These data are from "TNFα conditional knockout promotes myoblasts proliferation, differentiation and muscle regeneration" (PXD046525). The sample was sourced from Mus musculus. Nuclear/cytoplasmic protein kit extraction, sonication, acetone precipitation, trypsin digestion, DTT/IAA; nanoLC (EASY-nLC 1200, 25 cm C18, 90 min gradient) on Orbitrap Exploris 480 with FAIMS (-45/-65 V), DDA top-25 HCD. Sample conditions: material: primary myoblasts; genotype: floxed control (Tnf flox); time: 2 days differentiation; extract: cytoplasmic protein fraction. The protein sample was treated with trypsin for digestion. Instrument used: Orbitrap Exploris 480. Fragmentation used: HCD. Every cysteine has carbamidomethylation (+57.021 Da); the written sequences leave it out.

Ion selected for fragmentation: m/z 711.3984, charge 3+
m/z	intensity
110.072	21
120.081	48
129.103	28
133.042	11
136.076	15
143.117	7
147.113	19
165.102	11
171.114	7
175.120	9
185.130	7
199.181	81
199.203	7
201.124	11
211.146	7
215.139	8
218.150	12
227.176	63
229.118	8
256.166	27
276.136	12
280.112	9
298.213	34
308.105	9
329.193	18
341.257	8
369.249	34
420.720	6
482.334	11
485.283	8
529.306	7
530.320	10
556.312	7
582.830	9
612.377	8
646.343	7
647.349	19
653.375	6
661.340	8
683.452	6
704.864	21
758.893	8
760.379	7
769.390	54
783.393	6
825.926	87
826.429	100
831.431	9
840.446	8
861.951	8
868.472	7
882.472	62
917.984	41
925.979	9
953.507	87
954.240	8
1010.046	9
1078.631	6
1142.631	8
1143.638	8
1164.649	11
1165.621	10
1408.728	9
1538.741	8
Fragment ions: y16²⁺ 13C = 826.43, y16²⁺ = 825.93, y19²⁺ = 953.51, a2 = 199.18, b2 = 227.18, y17²⁺ = 882.47, y15²⁺ = 769.39, y18²⁺ = 917.98, b3 = 298.21, b4 = 369.25, y1-H2O = 129.10, internal LAA = 256.17, y14²⁺ = 704.86, y13²⁺ = 647.35, y1 = 147.11, y2 = 218.15, y12 = 1164.65, y2-NH3 = 201.12, b5 = 482.33, y14 = 1408.73, y20²⁺ = 1010.05, y12²⁺ = 582.83, a4 = 341.26, y15-H2O²⁺ = 760.38, internal LA = 185.13, internal PL = 211.15
Rank 1: LLAALLEDEGGN[Ammonia-loss]GRPLLQAAK
Estimated confidence: 65%
Other contenders: something unlisted (35%)